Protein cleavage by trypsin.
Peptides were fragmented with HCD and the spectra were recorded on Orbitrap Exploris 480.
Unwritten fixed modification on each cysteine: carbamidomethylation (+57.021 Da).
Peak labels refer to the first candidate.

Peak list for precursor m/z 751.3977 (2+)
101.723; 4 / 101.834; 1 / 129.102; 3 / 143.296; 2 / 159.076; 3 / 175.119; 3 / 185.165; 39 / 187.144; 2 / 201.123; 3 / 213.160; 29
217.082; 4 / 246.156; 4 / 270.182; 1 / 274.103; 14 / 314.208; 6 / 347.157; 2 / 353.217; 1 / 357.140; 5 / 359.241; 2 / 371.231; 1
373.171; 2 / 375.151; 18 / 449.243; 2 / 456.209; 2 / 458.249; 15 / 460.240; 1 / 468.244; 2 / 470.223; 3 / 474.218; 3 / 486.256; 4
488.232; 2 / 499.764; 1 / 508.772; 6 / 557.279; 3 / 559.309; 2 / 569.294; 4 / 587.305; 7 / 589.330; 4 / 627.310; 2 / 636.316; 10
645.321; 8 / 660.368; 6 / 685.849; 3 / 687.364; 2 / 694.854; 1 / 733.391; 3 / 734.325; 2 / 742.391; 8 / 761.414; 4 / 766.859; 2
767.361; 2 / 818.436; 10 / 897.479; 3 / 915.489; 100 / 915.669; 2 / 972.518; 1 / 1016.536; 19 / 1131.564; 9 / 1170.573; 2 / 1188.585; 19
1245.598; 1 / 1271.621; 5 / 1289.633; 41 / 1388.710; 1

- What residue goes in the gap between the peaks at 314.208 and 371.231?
  Delta = 57.023; match: glycine (G) (residue mass 57.021).

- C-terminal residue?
  Residue: arginine (R).

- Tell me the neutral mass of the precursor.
  The m/z less the proton mass (1.00728), all multiplied by 2, is 1500.781 Da.

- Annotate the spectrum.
  175.119 -> y1 | 246.156 -> y2 | 359.241 -> y3 | 589.330 -> y5 | 660.368 -> y6 | 761.414 -> y7 | 818.436 -> y8 | 915.489 -> y9 | 458.249 -> y9++ | 1016.536 -> y10 | 508.772 -> y10++ | 1131.564 -> y11 | 1188.585 -> y12 | 1289.633 -> y13 | 645.321 -> y13++ | 1388.710 -> y14 | 694.854 -> y14++ | 213.160 -> b2 | 314.208 -> b3 | 371.231 -> b4 | 486.256 -> b5 | 587.305 -> b6 | 897.479 -> y9-H2O | 449.243 -> y9-H2O++ | 499.764 -> y10-H2O++ | 557.279 -> y11-H2O++ | 1170.573 -> y12-H2O | 1271.621 -> y13-H2O | 636.316 -> y13-H2O++ | 685.849 -> y14-H2O++ | 353.217 -> b4-H2O | 468.244 -> b5-H2O | 569.294 -> b6-H2O | 185.165 -> a2 | 559.309 -> a6 | 742.391 -> precursor-H2O++ | 159.076 -> int(TG) | 201.123 -> int(VT) | 217.082 -> int(DT) | 274.103 -> int(TGD) | 373.171 -> int(VTGD) | 375.151 -> int(TGDT)

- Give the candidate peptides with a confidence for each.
  IVTGDTPGTATEIAR
Confidence in the match: near certain

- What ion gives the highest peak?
  That's y9 at m/z 915.489, in other words the last 9 residues (PGTATEIAR), charge 1+.

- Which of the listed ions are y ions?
  y1, y2, y3, y5, y6, y7, y8, y9, y10, y11, y12, y13 and y14.

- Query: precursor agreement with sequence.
  Calculation gives m/z 751.3965, hence an error of +1.6 ppm.